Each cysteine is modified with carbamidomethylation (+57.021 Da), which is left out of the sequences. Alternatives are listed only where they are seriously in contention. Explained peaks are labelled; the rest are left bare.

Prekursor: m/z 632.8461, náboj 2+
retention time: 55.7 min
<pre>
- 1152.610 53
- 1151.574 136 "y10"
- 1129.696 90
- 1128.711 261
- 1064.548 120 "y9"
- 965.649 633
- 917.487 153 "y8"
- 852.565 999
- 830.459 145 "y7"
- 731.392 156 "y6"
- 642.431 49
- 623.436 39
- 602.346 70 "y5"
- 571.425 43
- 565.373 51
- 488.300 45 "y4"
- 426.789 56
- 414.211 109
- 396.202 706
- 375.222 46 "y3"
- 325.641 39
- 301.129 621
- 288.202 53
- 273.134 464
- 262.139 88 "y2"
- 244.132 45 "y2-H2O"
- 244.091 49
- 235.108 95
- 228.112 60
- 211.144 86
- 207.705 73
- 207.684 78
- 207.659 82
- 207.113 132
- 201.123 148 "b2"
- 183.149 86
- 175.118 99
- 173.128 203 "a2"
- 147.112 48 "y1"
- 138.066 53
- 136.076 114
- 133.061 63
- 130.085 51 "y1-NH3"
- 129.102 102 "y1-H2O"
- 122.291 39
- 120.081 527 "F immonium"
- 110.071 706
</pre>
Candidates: {"ISFSVENLLDK": 0.65, "LSFSVENLLDK": 0.30}

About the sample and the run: The digest was prepared with trypsin. The measurements used Q Exactive as the mass spectrometer and HCD for fragmentation.